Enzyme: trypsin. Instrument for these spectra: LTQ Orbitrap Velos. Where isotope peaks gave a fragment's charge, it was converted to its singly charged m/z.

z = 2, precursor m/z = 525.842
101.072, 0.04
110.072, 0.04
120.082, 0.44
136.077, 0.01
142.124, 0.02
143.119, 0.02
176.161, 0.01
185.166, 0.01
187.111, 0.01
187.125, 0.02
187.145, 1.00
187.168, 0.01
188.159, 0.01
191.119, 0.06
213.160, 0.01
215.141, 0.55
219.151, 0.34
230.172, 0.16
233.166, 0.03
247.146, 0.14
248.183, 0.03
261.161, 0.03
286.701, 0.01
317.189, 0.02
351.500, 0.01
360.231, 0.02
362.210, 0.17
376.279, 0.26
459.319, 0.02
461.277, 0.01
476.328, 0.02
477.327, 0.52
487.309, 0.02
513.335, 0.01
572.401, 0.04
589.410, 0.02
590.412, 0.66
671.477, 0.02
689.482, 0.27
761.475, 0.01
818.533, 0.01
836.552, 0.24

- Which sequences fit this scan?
  1) TIFVLTK[TMT6plex]	almost certain

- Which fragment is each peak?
  120.082  immonium F
185.166  int VL-CO
187.145  a2+
213.160  int VL
215.141  b2+
219.151  int FV-CO
230.172  cleaved tag
233.166  int IF-CO
247.146  int FV
261.161  int IF
360.231  int IFV
362.210  b3+
376.279  y1+
459.319  y2-H2O+
461.277  b4+
477.327  y2+
572.401  y3-H2O+
590.412  y3+
671.477  y4-H2O+
689.482  y4+
818.533  y5-H2O+
836.552  y5+

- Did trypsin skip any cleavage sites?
  No missed sites.